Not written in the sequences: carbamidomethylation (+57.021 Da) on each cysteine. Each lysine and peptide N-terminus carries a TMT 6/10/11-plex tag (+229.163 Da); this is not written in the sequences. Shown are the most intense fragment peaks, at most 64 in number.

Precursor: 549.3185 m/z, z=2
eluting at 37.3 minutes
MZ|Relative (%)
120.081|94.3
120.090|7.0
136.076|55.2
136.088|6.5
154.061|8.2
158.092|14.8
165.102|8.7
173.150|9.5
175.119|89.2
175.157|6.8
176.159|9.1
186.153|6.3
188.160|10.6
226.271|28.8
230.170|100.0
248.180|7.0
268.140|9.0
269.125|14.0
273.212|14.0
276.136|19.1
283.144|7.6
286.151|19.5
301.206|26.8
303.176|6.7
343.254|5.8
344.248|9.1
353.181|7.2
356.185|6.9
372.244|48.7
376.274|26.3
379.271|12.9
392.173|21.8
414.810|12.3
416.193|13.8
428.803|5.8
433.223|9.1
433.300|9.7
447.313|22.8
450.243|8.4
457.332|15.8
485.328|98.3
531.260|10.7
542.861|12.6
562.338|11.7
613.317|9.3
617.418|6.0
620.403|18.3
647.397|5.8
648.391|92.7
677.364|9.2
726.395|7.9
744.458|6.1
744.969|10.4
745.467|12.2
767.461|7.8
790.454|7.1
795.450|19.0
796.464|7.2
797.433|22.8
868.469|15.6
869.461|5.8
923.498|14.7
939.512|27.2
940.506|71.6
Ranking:
1) AALYFQR, firm
Molecular formula: C49[13C]4H81N12[15N]O12
Monoisotopic mass: 1096.6232 Da
Share of listed intensity explained: 60%
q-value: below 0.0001
Protein match: Cell division cycle protein 23 homolog (CDC23, Q9UJX2)
Position in protein: 350-356
Neutral mass: 1096.622 Da
Fragment annotation:
- 175.119: y(1)
- 303.176: y(2)
- 450.243: y(3)
- 613.317: y(4)
- 726.395: y(5)
- 797.433: y(6)
- 301.206: b(1)
- 372.244: b(2)
- 485.328: b(3)
- 648.391: b(4)
- 795.450: b(5)
- 158.092: y(1)-NH3
- 286.151: y(2)-NH3
- 433.223: y(3)-NH3
- 273.212: a(1)
- 344.248: a(2)
- 457.332: a(3)
- 767.461: a(5)
- 276.136: int FQ
- 120.081: Imm-F
- 136.076: Imm-Y
- 230.170: cleaved tag

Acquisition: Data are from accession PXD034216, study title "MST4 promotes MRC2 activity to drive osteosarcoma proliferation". Organism of origin: Homo sapiens. The proteins underwent trypsin digestion. MS2 spectra: HCD, acquired on Orbitrap Fusion.